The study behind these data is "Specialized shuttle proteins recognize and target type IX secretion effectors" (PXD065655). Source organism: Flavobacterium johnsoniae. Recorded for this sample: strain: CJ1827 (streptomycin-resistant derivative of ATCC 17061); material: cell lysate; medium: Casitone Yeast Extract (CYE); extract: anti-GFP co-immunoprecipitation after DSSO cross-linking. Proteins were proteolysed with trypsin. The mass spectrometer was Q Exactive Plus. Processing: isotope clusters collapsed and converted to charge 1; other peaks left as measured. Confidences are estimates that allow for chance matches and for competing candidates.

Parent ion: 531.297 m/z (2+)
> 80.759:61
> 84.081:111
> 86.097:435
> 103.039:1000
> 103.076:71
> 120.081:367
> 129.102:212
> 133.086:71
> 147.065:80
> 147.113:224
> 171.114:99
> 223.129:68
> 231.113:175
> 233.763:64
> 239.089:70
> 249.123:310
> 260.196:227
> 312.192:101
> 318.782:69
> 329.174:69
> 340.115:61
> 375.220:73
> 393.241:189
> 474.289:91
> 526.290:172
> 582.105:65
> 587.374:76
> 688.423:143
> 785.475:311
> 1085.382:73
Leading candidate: EFPTLVDLK (99%)
Molecular formula: C50H80N10O15
Explained intensity: 56%
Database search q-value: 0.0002
Species: Flavobacterium johnsoniae
Peak labels: 86.097 [immonium L/I] | 120.081 [immonium F] | 785.475 [y7+] | 249.123 [a2+] | 260.196 [y2+] | 147.113 [y1+] | 129.102 [y1-H2O+] | 393.241 [y7++] | 688.423 [y6+] | 84.081 [immonium K-NH3] | 312.192 [int PTL] | 474.289 [y4+] | 587.374 [y5+] | 375.220 [y3+]